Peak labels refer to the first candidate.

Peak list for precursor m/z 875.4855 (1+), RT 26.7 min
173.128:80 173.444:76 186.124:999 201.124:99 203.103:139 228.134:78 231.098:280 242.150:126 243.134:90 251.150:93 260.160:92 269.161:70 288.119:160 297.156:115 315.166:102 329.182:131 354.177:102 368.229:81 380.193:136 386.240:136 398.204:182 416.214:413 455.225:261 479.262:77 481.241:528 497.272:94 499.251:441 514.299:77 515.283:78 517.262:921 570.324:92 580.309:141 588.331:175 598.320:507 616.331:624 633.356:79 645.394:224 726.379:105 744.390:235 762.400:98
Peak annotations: 260.160 y2; 645.394 y6; 231.098 b2; 288.119 b3; 416.214 b4; 517.262 b5; 616.331 b6; 744.390 b7; 242.150 y2-H2O; 398.204 b4-H2O; 499.251 b5-H2O; 598.320 b6-H2O; 726.379 b7-H2O; 203.103 a2; 588.331 a6; 173.128 int. TV-CO; 186.124 int. GK; 201.124 int. TV; 228.134 int. VQ; 297.156 int. EGK-H2O; 315.166 int. EGK; 329.182 int. TVQ; 386.240 int. GKTV
Peptide: TEGKTVQI
Reliability: near certain
Runners-up: none
Matched intensity: 75%; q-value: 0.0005; From protein: Uridine-cytidine kinase 2 (UCK2, Q9BZX2); Protein positions: 102-109; Organism: Homo sapiens

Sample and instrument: Sample origin: Homo sapiens. Keep in mind that nobody digested this sample with a protease before measuring it. Instrument = Orbitrap Fusion.